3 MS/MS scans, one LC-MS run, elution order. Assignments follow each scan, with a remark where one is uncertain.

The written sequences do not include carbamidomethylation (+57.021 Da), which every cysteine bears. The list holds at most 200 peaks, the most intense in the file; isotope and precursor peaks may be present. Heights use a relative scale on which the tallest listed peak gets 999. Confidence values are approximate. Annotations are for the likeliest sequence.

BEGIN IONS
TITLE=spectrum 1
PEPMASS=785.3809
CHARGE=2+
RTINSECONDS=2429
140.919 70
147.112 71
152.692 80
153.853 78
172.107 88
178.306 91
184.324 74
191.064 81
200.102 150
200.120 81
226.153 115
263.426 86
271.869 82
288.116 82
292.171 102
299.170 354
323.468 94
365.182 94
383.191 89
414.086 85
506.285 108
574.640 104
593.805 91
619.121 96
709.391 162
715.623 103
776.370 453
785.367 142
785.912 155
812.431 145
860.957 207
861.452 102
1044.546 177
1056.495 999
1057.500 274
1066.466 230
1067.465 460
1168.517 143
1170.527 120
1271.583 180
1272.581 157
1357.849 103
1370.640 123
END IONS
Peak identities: nothing assigned
Likeliest peptide: no confident match

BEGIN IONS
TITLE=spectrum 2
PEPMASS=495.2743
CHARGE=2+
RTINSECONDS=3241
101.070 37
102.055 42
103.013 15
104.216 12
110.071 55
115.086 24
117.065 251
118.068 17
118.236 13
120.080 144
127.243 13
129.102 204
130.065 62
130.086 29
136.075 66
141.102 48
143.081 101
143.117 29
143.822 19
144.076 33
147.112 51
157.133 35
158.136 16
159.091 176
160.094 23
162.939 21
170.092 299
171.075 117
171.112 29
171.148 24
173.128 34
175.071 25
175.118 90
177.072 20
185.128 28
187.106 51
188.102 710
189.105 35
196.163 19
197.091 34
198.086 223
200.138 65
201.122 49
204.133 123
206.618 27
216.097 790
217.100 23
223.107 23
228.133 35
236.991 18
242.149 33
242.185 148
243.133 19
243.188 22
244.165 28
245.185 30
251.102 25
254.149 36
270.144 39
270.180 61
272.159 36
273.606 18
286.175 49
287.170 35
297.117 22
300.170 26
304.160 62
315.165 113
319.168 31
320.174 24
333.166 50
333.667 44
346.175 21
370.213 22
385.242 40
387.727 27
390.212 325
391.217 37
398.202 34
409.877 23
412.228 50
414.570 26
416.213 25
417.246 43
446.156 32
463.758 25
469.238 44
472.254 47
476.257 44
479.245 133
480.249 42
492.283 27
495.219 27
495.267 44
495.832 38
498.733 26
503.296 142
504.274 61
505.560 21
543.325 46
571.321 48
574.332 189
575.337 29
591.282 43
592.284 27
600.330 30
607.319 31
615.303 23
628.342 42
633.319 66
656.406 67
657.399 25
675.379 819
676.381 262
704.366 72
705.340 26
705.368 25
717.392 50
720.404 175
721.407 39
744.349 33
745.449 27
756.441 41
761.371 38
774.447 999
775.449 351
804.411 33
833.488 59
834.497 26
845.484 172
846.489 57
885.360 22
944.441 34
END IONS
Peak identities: 101.07 Imm-Q, 157.13 AL-CO internal, 173.13 TV-CO internal, 175.12 y1, 185.13 AL internal, 188.10 a2, 189.11 a2 isotope, 198.09 b2-H2O, 201.12 TV internal, 216.10 b2, 217.10 b2 isotope, 254.15 ALS-H2O internal, 272.16 ALS internal, 287.17 a3, 315.17 b3, 387.73 y7++, 398.20 b4-H2O, 416.21 b4, 574.33 y5, 575.34 y5 isotope, 615.30 b6, 675.38 y6, 676.38 y6 isotope, 756.44 y7-H2O, 774.45 y7, 775.45 y7 isotope
Likeliest peptide: NTVTQALSR
Estimated confidence: 30%
Competing matches: NSITLAWGK - 5%
The evidence is split between these peptides.

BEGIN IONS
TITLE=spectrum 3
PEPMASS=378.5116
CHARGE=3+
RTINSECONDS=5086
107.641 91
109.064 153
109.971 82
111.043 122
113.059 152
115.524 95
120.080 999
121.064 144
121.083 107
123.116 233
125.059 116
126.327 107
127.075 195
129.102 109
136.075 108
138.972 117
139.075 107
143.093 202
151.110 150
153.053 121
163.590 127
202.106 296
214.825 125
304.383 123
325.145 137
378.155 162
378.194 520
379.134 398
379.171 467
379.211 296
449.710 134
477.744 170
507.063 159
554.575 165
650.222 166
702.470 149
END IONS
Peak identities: nothing assigned
Likeliest peptide: no confident match

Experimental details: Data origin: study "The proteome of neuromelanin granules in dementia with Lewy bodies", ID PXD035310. Sample origin: Homo sapiens. Proteolysis was carried out with trypsin. Instrument: Orbitrap Fusion Lumos; fragmentation: HCD.